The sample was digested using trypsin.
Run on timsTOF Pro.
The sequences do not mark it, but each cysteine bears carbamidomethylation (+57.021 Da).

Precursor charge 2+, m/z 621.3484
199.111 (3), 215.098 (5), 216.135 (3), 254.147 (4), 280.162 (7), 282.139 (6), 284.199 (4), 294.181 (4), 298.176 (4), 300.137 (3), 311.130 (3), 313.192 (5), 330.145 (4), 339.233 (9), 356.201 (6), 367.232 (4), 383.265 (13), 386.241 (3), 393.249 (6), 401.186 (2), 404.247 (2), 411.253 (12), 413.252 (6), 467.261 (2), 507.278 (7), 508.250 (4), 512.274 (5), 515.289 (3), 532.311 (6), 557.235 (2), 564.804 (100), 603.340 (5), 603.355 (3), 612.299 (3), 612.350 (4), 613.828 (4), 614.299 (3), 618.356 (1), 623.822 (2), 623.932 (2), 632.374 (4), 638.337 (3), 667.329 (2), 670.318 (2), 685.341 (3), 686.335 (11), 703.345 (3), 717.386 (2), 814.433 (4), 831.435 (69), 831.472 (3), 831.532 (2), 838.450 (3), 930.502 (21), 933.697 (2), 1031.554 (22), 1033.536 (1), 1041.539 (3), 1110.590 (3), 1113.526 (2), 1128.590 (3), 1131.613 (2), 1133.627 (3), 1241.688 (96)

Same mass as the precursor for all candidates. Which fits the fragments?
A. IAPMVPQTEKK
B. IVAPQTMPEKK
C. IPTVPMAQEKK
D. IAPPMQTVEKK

C. Matched b and y ions by option: 4 for A, 5 for B, 10 for C and 5 for D.

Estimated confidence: firm, 99%
Peak labels:
internal-PTV-H2O	280.162
a3+	284.199
b3-H2O+	294.181
internal-PTV	298.176
internal-PMA	300.137
a4+	383.265
y3-H2O+	386.241
b4-H2O+	393.249
y3+	404.247
b4+	411.253
y9-H2O++	507.278
y4-NH3+	515.289
y4+	532.311
internal-PMAQE	557.235
y10++	564.804
y5+	603.340
parent-H2O++	612.350
y7+	831.435
b8+	838.450
y8+	930.502
y9+	1031.554
y10-H2O+	1110.590
y10+	1128.590
parent+	1241.688